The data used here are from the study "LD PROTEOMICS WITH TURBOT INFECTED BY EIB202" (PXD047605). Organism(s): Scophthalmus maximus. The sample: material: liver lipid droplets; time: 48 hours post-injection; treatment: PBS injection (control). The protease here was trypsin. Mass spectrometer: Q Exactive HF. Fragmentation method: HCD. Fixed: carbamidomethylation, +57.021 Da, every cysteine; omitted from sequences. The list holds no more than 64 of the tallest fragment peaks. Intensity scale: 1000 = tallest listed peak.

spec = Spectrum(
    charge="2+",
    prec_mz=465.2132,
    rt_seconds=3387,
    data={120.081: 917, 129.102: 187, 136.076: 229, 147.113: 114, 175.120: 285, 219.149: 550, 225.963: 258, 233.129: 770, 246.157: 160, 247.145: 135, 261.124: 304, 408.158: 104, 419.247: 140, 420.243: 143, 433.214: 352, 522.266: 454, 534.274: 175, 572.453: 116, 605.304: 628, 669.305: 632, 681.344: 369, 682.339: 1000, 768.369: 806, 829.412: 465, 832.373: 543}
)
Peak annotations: 175.12 (y1 +R) | 246.16 (y2 +A) | 522.27 (y4 +FE) | 669.31 (y5 +M[Oxidation]) | 832.37 (y6 +Y) | 261.12 (b2 +PY) | 408.16 (b3 +M[Oxidation]) | 605.30 (y5-CH4SO) | 768.37 (y6-CH4SO) | 233.13 (a2) | 433.21 (prec-CH4SO++) | 120.08 (imm. F) | 136.08 (imm. Y)
Shortlist: {"PYM[Oxidation]FEAR": "99%"}
Modifications: oxidation on M3
Chemical formula: C42H60N10O12S
Calculated monoisotopic mass: 928.4113 Da
Explained intensity: 63%
Cleavages seen: 5 of 6
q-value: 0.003
Peptide ends: one end was not made by the enzyme